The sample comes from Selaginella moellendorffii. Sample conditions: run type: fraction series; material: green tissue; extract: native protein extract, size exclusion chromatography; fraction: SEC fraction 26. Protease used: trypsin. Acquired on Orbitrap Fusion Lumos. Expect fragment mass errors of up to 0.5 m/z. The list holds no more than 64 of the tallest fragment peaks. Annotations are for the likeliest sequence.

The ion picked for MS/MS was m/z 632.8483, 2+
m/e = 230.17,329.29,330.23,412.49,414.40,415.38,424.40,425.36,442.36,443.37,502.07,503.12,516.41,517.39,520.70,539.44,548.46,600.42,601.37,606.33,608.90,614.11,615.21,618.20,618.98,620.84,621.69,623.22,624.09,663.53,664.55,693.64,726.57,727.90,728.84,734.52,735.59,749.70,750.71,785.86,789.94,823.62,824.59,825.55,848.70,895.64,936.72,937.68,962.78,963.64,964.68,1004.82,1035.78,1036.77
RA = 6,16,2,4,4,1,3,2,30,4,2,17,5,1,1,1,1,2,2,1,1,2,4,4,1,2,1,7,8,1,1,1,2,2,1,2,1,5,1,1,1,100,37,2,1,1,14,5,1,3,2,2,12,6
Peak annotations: [(230.17, "b_2"), (329.29, "b_3"), (412.49, "y_7^2"), (414.40, "a_4"), (424.40, "b_4-H2O"), (442.36, "b_4"), (443.37, "b_4+i"), (516.41, "y_4"), (517.39, "y_4+i"), (624.09, "precursor-H2O^2"), (726.57, "y_6"), (749.70, "b_7"), (750.71, "b_7+i"), (823.62, "y_7"), (824.59, "y_7+i"), (936.72, "y_8"), (937.68, "y_8+i"), (1035.78, "y_9"), (1036.77, "y_9+i")]
Putative IDs: {"TQVLPPLPEDR": "99%"}
Formula: C56H93N15O18; Theoretical neutral mass: 1263.6823 Da; Precursor mass error: -0.2 ppm; Explained intensity: 77%; Cleavages seen: 5 of 10; Measured neutral mass: 1263.682 Da